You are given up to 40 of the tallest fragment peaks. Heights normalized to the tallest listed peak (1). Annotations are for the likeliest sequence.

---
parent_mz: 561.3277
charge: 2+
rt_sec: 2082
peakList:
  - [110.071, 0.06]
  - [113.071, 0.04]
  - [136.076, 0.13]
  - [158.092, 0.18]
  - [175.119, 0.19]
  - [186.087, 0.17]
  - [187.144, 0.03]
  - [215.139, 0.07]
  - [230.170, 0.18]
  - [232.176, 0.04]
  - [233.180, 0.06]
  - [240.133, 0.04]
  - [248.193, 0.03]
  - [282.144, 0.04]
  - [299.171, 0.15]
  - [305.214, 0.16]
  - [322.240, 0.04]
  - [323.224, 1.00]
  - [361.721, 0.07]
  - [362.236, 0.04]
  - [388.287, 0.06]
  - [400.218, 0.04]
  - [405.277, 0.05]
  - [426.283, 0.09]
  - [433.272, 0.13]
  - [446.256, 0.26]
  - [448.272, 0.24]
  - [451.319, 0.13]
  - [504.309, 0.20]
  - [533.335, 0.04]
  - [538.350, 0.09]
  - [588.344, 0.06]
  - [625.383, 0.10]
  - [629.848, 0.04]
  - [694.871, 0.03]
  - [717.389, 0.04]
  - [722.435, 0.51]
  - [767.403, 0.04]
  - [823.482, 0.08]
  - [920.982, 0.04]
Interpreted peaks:
451.32 → y1 +K[+304.2071]
538.35 → y2 +S
625.38 → y3 +S
722.44 → y4 +P
361.72 → y4++
823.48 → y5 +T
504.31 → y7++ +AL
186.09 → b2 +NA
299.17 → b3 +L
400.22 → b4 +T
282.14 → b3-NH3
158.09 → a2
305.21 → intact tag
Putative peptide: NALTPSSK[+304.2071]
ID confidence: near certain, 99%
Mods: a TMTpro tag on K8
Chemical formula: C42[13C]7H85N11[15N]2O16
Calculated monoisotopic mass: 1120.6413 Da
Precursor mass error: -0.4 ppm
Share of listed intensity explained: 39%
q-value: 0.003
From protein: Early endosome antigen 1 (EEA1, Q15075)
Location: 1389-1396
Protein's organism: Homo sapiens
Observed mass: 1120.641 Da

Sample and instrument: Species: Homo sapiens. Proteins were cut into peptides with trypsin. Data were collected with HCD fragmentation on Orbitrap Exploris 480.